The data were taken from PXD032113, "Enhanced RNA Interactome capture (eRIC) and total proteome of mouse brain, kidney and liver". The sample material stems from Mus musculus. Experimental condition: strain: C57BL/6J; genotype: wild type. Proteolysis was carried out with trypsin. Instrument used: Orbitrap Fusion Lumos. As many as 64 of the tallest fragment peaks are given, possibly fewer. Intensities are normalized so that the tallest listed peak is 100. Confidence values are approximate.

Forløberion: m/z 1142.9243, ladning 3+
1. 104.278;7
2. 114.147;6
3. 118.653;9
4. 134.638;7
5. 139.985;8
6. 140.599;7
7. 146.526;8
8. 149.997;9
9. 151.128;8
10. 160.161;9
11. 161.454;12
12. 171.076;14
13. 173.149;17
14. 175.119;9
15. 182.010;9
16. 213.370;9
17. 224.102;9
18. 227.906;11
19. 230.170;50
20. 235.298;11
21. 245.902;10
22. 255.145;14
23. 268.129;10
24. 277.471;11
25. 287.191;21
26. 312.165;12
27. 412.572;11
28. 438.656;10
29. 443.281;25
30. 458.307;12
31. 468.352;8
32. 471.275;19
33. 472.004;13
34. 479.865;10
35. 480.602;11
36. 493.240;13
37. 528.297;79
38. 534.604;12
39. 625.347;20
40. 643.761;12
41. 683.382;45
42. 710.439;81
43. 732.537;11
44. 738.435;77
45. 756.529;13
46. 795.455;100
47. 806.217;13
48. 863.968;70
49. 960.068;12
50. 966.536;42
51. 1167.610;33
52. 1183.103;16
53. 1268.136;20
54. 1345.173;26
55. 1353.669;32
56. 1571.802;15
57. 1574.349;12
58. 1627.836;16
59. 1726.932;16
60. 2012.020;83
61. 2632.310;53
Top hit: (tmt)-GP(ox)AGPIGPP(ox)GP(ox)AGQP(ox)GDK(tmt)GEGGSP(ox)GLP(ox)GIAGPR
Estimated confidence: 0.35
Observed mass: 3425.751 Da
Assigned peaks: 175.119: y_1; 683.382: y_7; 966.536: y_10; 1167.610: y_13; 1353.669: y_15; 1183.103: y_23^2; 1268.136: y_25^2; 2632.310: y_26; 1345.173: y_27^2; 287.191: b_1; 471.275: b_3; 528.297: b_4; 625.347: b_5; 738.435: b_6; 795.455: b_7; 255.145: y_2-NH3; 312.165: y_3-NH3; 443.281: a_3; 710.439: a_6; 171.076: int. P(ox)G; 268.129: int. GPP(ox); 230.170: cleaved tag